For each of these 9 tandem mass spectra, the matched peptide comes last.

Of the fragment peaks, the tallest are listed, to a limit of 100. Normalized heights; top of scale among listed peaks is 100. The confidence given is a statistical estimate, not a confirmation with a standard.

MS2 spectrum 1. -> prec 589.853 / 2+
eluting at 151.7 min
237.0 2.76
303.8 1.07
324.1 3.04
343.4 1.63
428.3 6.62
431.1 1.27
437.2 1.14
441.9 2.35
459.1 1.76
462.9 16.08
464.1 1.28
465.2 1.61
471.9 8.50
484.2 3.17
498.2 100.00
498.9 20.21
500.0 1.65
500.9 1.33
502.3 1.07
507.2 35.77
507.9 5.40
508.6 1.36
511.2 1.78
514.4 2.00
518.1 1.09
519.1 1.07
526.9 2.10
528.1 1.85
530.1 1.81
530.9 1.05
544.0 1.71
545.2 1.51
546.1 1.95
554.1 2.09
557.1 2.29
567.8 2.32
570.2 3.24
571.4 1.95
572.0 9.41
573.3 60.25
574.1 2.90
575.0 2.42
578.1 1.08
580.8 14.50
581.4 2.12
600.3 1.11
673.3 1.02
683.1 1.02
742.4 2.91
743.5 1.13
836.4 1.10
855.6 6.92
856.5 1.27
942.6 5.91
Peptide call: [+229.1629]-LSLAQLSAF [90%]
Peak annotations:
  237.0 y2
  324.1 y3
  580.8 prec-H2O²⁺
  742.4 b5
  743.5 b5 M+1
  855.6 b6
  856.5 b6 M+1
  942.6 b7

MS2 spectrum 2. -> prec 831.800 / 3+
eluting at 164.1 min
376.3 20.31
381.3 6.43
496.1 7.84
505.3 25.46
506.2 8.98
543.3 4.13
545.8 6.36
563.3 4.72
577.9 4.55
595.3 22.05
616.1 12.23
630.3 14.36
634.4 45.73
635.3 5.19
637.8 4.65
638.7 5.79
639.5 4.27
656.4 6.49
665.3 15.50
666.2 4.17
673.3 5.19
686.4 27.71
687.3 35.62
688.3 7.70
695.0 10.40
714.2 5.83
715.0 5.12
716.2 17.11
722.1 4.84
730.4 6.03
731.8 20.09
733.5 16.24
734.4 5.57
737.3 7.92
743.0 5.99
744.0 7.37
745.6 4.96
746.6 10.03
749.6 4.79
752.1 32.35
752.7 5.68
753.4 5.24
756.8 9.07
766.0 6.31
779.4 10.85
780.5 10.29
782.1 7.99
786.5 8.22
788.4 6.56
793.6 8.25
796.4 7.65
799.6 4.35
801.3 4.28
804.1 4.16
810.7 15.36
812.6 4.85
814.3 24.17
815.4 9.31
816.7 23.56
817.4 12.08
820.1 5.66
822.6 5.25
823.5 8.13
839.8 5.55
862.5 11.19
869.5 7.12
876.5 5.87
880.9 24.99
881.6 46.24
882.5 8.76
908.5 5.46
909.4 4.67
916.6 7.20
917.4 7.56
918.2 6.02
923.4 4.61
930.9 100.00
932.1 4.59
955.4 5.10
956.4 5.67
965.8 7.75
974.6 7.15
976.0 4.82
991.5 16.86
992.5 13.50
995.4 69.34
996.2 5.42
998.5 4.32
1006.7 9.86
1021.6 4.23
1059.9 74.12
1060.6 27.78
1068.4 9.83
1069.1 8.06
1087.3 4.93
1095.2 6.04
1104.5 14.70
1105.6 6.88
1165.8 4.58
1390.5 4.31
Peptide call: [+229.1629]-LHLPADDVVSIIEEVEEK[+229.1629] [99%]
Peak annotations:
  376.3 y1
  381.3 b5²⁺
  505.3 y2
  506.2 y2 M+1
  595.3 b9²⁺
  634.4 y3
  635.3 y3 M+1
  686.4 b11-H2O²⁺
  733.5 y4 or a5
  752.1 y11²⁺ or b12²⁺
  816.7 b13²⁺
  862.5 y5
  876.5 b6
  880.9 b14²⁺
  930.9 b15²⁺
  991.5 y6 or b7
  995.4 b16²⁺
  1059.9 b17²⁺
  1104.5 y7
  1105.6 y7 M+1

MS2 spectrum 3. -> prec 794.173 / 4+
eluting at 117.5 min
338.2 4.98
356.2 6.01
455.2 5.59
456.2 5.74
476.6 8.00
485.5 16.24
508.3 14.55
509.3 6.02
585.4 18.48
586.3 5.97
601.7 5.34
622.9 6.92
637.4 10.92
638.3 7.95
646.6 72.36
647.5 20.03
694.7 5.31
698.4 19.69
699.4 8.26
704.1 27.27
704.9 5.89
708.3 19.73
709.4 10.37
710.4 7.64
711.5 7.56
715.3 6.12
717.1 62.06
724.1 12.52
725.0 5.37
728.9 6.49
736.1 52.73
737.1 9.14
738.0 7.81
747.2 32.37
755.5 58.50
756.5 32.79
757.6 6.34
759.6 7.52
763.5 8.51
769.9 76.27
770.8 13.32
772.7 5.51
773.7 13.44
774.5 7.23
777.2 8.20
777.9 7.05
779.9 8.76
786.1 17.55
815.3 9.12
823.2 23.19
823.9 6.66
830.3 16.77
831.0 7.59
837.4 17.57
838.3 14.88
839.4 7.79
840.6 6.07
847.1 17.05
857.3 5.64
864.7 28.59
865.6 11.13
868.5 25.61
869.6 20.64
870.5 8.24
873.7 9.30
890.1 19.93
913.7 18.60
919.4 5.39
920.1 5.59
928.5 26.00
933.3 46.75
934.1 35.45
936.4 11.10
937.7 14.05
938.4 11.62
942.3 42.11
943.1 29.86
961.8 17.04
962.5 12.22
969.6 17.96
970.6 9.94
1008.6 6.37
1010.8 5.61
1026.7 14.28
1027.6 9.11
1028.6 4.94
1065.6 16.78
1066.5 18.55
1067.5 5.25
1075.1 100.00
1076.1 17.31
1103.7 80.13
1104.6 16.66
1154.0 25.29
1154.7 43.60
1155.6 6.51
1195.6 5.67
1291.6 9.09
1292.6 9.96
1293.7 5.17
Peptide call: [+229.1629]-LLELGITGPEGHVLSHPEEVEAEAVYR [99%]
Peak annotations:
  338.2 y2
  456.2 b2
  508.3 y4
  509.3 y4 M+1
  585.4 b3
  586.3 b3 M+1
  637.4 y5
  698.4 b4
  699.4 b4 M+1
  708.3 y6
  709.4 y6 M+1
  717.1 y19³⁺
  724.1 b12²⁺
  736.1 y20³⁺
  755.5 b5
  756.5 b5 M+1
  773.7 b13²⁺
  779.9 b20³⁺
  815.3 y14²⁺
  830.3 b14²⁺
  837.4 y7
  864.7 y15²⁺ or b15-H2O²⁺
  868.5 b6
  873.7 b15²⁺
  919.4 y8-NH3
  933.3 y16²⁺ or b16-H2O²⁺
  936.4 y8
  942.3 b16²⁺
  961.8 y17²⁺
  969.6 b7
  970.6 b7 M+1
  1008.6 b8-H2O
  1026.7 b8
  1027.6 b8 M+1
  1065.6 y9
  1154.0 y21²⁺
  1291.6 y11

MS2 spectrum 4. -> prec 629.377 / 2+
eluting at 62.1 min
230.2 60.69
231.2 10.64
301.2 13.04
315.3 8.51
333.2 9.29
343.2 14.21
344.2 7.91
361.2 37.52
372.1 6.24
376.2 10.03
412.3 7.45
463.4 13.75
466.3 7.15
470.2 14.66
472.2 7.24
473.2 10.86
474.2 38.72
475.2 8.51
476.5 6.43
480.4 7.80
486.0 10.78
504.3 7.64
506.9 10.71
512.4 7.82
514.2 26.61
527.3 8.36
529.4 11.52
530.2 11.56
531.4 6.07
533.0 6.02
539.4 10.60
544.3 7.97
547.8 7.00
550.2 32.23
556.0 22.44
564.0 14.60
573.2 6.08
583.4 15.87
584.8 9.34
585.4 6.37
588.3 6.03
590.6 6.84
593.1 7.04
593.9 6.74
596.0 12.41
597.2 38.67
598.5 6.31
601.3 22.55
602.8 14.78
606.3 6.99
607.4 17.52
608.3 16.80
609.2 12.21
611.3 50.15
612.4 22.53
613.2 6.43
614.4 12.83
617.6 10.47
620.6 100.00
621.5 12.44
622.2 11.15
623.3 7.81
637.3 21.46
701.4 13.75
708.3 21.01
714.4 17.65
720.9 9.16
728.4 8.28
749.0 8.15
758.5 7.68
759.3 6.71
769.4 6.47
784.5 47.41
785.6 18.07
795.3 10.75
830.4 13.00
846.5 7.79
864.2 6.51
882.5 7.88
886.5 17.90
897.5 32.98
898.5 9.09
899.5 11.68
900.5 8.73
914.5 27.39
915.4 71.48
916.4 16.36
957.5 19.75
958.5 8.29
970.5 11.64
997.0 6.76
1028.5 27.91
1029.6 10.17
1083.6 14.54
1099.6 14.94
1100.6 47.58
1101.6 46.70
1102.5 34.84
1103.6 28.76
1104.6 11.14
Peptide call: [+229.1629]-AAGTALGQALR [90%]
Peak annotations:
  301.2 b1
  372.1 b2
  512.4 b4-H2O
  530.2 b4
  544.3 y5
  583.4 b5-H2O
  601.3 b5
  620.6 prec-H2O²⁺
  714.4 b6
  728.4 y7
  882.5 b8-NH3
  886.5 y9
  899.5 b8
  957.5 y10
  958.5 y10 M+1
  970.5 b9
  1083.6 b10

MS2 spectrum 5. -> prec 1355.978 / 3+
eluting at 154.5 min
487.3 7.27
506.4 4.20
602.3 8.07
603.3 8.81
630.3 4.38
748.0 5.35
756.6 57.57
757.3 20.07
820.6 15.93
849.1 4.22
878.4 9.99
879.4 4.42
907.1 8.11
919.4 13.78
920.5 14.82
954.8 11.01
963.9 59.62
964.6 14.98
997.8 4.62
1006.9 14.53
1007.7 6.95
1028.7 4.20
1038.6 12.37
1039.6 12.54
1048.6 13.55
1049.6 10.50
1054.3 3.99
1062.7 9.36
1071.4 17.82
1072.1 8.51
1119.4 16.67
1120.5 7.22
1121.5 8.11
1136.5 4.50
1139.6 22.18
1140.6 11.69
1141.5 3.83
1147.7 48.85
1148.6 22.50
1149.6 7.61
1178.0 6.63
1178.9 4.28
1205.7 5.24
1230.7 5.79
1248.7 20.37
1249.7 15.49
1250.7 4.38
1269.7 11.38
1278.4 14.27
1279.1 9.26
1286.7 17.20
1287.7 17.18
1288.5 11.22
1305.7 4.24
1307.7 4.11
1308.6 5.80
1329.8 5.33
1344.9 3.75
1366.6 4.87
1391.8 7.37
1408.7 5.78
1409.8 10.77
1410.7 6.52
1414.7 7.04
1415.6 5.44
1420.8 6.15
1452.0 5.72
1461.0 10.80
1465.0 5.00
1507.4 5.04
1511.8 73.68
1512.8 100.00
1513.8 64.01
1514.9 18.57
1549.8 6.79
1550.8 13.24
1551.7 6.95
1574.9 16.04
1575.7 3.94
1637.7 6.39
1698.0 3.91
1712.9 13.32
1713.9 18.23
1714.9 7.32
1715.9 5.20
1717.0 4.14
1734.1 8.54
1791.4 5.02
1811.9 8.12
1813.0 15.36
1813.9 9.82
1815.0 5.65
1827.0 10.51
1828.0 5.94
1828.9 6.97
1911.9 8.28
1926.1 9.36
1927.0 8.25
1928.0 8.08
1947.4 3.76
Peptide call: [+229.1629]-IYEGQVEVTGDEYNVESIDGQPGAFTC[+57.0215]YLDAGLAR [99%]
Peak annotations:
  487.3 y5
  506.4 b2
  602.3 y6
  756.6 y14²⁺
  820.6 y15²⁺ or b5
  849.1 y16²⁺
  878.4 y8
  879.4 y8 M+1
  919.4 b6
  1006.9 y19²⁺
  1038.6 y9
  1048.6 b7
  1049.6 b7 M+1
  1062.7 b17-H2O²⁺ or y20-NH3²⁺
  1071.4 y20²⁺ or b17²⁺
  1121.5 y10-H2O
  1139.6 y10
  1140.6 y10 M+1
  1147.7 b8
  1148.6 b8 M+1
  1230.7 b9-H2O
  1248.7 b9
  1249.7 b9 M+1
  1278.4 b21²⁺
  1286.7 y11
  1287.7 y11 M+1
  1305.7 b10
  1409.8 y26²⁺
  1414.7 y13
  1415.6 y13 M+1
  1420.8 b11
  1511.8 y14
  1549.8 b12
  1712.9 b13
  1811.9 y17
  1827.0 b14
  1828.0 b14 M+1
  1926.1 b15
  1927.0 b15 M+1

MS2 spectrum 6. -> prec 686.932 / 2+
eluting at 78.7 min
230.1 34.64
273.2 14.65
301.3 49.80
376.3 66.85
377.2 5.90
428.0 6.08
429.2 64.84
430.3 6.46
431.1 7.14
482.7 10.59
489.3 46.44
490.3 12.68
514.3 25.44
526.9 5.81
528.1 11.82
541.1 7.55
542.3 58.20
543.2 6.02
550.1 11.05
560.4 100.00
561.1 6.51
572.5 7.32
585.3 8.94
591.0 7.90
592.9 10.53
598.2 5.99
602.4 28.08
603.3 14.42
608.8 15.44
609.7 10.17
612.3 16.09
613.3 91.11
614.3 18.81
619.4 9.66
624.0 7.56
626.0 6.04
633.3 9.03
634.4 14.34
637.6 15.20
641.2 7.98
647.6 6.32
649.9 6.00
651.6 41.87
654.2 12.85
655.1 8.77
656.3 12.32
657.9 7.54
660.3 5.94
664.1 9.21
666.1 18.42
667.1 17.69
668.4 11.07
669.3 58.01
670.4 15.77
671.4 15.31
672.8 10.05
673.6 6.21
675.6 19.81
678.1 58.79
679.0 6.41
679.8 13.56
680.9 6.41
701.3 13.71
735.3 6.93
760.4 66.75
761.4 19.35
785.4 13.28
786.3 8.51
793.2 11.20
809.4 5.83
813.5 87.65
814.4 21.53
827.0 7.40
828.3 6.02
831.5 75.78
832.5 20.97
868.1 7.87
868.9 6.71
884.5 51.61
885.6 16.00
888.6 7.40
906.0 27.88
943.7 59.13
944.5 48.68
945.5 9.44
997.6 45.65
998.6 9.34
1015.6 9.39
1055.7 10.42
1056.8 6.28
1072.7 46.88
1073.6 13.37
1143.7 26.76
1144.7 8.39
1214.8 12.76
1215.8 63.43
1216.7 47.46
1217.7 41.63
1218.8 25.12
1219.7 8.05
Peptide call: [+229.1629]-AQLAAEALK[+229.1629] [99%]
Peak annotations:
  273.2 a1
  301.3 b1
  376.3 y1
  377.2 y1 M+1
  429.2 b2
  430.3 b2 M+1
  489.3 y2
  490.3 y2 M+1
  514.3 a3
  542.3 b3
  543.2 b3 M+1
  560.4 y3
  585.3 a4
  613.3 b4
  614.3 b4 M+1
  678.1 prec-H2O²⁺
  760.4 y5
  761.4 y5 M+1
  785.4 a6
  813.5 b6
  831.5 y6
  832.5 y6 M+1
  884.5 b7
  885.6 b7 M+1
  944.5 y7
  945.5 y7 M+1
  997.6 b8
  998.6 b8 M+1
  1072.7 y8
  1073.6 y8 M+1

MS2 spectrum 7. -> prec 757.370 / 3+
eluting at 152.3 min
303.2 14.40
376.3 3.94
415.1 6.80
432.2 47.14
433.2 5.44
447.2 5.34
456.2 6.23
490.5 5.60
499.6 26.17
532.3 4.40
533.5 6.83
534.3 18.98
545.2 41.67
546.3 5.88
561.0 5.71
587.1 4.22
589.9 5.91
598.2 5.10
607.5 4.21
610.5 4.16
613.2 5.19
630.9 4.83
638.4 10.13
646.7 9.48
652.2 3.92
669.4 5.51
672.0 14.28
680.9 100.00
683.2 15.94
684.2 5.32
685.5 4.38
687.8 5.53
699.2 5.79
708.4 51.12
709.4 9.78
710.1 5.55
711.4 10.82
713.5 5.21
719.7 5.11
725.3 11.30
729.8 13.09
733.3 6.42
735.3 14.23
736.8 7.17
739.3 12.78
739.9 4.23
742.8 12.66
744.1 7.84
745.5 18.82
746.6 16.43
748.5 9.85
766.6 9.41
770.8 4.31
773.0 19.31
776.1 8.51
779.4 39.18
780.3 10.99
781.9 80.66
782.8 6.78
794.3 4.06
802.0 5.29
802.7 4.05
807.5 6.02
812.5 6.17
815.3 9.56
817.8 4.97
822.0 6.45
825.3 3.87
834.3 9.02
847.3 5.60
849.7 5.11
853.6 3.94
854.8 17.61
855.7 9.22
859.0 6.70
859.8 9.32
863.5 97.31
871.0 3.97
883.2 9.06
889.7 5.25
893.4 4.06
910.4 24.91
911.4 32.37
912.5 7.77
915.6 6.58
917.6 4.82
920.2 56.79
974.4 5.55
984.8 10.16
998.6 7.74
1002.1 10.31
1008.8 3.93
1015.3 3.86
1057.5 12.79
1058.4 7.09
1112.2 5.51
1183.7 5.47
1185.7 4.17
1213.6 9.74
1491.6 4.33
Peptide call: [+229.1629]-GPDPDSLSSQFMAYIEQR [99%]
Peak annotations:
  303.2 y2
  415.1 y3-NH3
  432.2 y3
  433.2 y3 M+1
  534.3 b9-H2O²⁺
  545.2 y4
  546.3 y4 M+1
  672.0 b11-H2O²⁺ or y11-NH3²⁺
  680.9 b11²⁺
  708.4 y5
  709.4 y5 M+1
  711.4 b5
  773.0 b13-H2O²⁺
  779.4 y6
  781.9 b13²⁺
  863.5 b14²⁺
  910.4 y7
  911.4 b7
  912.5 b7 M+1
  920.2 b15²⁺
  984.8 b16²⁺
  998.6 b8
  1057.5 y8
  1058.4 y8 M+1
  1213.6 b10
  1491.6 b12

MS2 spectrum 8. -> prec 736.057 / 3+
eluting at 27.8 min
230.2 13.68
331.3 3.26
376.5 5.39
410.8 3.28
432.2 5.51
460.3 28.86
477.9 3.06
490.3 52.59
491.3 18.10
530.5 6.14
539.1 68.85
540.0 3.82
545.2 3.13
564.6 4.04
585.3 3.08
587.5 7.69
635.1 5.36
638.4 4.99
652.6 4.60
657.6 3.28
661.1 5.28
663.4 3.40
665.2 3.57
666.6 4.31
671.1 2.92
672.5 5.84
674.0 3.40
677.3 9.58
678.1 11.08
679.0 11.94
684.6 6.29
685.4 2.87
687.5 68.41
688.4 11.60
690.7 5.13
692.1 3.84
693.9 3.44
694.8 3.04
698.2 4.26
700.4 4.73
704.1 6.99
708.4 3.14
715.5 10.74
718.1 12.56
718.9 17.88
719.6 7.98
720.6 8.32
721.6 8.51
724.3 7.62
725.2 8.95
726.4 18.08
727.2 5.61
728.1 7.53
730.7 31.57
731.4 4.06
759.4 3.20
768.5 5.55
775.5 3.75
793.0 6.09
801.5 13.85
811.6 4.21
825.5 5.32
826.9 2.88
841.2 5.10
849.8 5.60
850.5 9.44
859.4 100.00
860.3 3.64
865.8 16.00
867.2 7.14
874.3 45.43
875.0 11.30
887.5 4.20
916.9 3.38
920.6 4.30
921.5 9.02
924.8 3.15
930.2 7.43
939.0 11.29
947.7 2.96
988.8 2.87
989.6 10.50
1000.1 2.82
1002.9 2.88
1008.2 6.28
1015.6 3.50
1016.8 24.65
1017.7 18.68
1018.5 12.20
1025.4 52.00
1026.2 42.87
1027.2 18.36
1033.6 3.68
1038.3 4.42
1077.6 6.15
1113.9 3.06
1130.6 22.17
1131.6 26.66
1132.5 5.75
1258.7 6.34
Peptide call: [+229.1629]-TEPNSQEDK[+229.1629]NDGGK[+229.1629] [99%]
Peak annotations:
  331.3 b1
  460.3 b2
  490.3 y3
  491.3 y3 M+1
  539.1 y6²⁺
  725.2 y9²⁺
  768.5 y10²⁺
  801.5 b10²⁺
  825.5 y11²⁺
  859.4 b11²⁺
  874.3 y12²⁺
  887.5 b12²⁺
  939.0 y13²⁺
  1015.6 b7
  1130.6 b8

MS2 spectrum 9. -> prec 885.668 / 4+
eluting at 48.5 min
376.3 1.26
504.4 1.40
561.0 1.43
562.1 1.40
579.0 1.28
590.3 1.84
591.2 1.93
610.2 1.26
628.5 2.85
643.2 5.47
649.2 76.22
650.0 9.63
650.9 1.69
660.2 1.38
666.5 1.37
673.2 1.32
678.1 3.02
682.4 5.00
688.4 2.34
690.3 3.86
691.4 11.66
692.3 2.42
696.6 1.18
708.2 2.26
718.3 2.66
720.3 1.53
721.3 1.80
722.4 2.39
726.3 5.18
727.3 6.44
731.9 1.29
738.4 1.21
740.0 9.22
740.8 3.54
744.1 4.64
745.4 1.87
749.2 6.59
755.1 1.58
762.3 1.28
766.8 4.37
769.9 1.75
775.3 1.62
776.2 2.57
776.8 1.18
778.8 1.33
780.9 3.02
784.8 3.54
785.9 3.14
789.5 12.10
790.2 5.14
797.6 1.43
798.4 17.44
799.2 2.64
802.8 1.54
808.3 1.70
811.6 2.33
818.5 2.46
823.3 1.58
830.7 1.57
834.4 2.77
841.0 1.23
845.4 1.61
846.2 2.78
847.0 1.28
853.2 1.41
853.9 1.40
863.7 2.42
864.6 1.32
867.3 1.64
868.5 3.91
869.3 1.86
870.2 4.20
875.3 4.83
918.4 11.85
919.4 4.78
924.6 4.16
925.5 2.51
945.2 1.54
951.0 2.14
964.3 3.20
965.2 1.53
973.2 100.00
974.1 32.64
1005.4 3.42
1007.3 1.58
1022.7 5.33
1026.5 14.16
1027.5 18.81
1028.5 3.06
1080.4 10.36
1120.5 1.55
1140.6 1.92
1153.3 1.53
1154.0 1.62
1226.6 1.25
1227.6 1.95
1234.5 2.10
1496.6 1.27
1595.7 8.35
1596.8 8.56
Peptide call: [+229.1629]-GSSEQAESDNM[+15.9949]DVPPEDDSK[+229.1629]EGAGEQK[+229.1629] [99%]
Peak annotations:
  649.2 y14³⁺
  690.3 y4
  691.4 b11²⁺
  718.3 b5
  789.5 b6
  798.4 b13²⁺
  811.6 y11²⁺
  818.5 y6
  918.4 b7
  919.4 b7 M+1
  924.6 y13²⁺
  951.0 b16-H2O²⁺
  973.2 y14²⁺
  1005.4 b8
  1022.7 y15²⁺
  1027.5 y24³⁺
  1080.4 y16²⁺
  1234.5 b10
  1595.7 b13
  1596.8 b13 M+1

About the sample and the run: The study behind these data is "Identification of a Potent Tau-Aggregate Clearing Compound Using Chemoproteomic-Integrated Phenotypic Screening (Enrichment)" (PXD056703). Sample organism: Homo sapiens. Sample conditions: strain: SH-SY5Y; material: cell lysate; extract: streptavidin enrichment of probe-labelled proteins. The protease here was trypsin. The peptide ions were fragmented by CID; the mass spectrometer was Orbitrap Fusion Lumos. The fragment scans are low resolution (about ±0.5 m/z).